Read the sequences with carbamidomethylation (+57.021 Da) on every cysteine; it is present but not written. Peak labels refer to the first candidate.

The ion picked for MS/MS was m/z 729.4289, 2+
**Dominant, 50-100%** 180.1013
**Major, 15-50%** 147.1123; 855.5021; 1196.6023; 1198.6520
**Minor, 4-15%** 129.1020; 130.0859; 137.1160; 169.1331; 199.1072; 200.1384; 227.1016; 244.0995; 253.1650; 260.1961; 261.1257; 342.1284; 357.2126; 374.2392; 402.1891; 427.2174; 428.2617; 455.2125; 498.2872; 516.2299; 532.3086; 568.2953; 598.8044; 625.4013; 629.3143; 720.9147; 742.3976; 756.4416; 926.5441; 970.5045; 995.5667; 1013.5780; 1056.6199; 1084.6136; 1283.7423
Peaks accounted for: y1-H2O (129.1020); y1-NH3 (130.0859); y1 (147.1123); b2-NH3 (253.1650); y2 (260.1961); y3-NH3 (357.2126); y3 (374.2392); b7++ (428.2617); b9-H2O++ (498.2872); y5 (532.3086); b5 (625.4013); parent-NH3++ (720.9147); b6 (756.4416); b7 (855.5021); b8 (926.5441); b9-H2O (995.5667); b9 (1013.5780); a10 (1056.6199); b10 (1084.6136); b11 (1198.6520)
Candidate: LREILMVASANIK (99%)
Mods: none | Elemental formula: C64H116N18O18S | Calculated mass: 1456.8436 Da | Explained intensity: 42% | Bonds covered: 8 of 12 | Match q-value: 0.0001 | Source protein: DNA-directed RNA polymerase I subunit RPA1 (POLR1A, O95602) | Taxon: Homo sapiens | Observed mass: 1456.843 Da

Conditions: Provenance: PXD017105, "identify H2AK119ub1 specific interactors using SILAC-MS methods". The sample analysed here came from Homo sapiens. Sample conditions: strain: HEK293T; material: nuclear extract pull-down; extract: mononucleosome pull-down, in-gel digest; bait: H2AK119ub1 mononucleosome and unmodified H2A mononucleosome mixed. Digest: trypsin. Acquisition details: instrument Q Exactive, fragmentation HCD.